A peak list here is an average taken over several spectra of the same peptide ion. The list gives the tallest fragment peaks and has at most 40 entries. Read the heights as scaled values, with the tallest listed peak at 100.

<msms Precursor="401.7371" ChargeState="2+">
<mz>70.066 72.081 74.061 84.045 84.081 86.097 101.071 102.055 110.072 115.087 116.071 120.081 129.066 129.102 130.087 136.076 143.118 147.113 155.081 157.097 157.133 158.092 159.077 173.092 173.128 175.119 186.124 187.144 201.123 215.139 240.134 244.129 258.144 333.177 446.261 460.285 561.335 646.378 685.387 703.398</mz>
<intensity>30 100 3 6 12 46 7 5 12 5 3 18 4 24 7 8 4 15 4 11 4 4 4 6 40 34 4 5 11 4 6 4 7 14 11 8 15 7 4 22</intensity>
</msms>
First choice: VGSLLGEK (0.99)
PTMs: none
Protein match: Putative cation/proton antiporter YbaL (ybaL, P39830)
Organism: Escherichia coli
Residues whose order the peaks leave open: G6-E7
Peak identities: imm. V at 72.081, imm. E-H2O at 84.045, imm. K-NH3 at 84.081, imm. L/I at 86.097, imm. E at 102.055, a(2) at 129.102, y(1)-NH3 at 130.087, y(1) at 147.113, b(2) at 157.097, internal SL-CO at 173.128, internal SL at 201.123, b(3) at 244.129, y(2)-H2O at 258.144, y(3) at 333.177, y(4) at 446.261, y(6) at 646.378, y(7)-H2O at 685.387, y(7) at 703.398

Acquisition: Species: Escherichia coli. The peptide ions were fragmented by HCD.